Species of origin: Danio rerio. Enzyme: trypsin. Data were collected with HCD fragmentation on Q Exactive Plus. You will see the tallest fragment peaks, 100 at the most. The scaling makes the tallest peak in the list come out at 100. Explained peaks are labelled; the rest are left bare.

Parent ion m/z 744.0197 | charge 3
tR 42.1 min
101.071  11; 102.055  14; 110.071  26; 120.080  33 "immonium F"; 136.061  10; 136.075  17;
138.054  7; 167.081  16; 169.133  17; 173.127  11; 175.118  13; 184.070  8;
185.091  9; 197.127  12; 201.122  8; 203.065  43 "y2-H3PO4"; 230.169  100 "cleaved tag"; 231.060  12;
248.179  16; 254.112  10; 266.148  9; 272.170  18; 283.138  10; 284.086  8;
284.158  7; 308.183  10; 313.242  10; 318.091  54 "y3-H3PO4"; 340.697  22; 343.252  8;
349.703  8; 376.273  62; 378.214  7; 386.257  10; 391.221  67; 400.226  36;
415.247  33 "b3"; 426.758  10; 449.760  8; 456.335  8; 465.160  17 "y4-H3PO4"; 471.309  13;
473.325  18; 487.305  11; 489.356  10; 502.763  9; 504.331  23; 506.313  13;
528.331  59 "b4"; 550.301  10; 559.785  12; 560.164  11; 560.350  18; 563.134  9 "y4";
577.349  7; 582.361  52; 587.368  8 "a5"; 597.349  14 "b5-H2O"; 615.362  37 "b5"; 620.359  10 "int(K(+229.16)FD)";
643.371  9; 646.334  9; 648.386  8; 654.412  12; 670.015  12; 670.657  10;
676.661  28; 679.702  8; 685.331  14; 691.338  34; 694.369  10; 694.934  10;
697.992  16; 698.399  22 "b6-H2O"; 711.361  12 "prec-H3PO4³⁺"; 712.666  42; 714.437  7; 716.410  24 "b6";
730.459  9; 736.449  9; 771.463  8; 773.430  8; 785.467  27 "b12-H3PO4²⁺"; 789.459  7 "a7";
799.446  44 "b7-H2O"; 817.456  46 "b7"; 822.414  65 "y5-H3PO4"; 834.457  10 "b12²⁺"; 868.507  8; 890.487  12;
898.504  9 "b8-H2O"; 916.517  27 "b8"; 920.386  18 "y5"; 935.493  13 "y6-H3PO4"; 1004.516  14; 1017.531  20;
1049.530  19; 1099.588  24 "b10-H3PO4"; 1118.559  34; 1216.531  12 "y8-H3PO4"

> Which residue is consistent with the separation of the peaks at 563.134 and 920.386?
The step is 357.252; lysine (K) with a TMT 6/10/11-plex tag has residue mass 357.258 and matches it.

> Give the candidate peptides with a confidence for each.
1. (+229.16)-GGAISTTVNS(+79.97)IK(+229.16)FDS(+79.97)D: 90%
2. (+229.16)-GGAISTT(+79.97)VNSIK(+229.16)FDS(+79.97)D: 10%
The peaks do not settle the modification site.

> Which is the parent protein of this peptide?
Nucleolar and coiled-body phosphoprotein 1 isoform X2 (nolc1, A0AB32T3A9), residues 986 to 1001.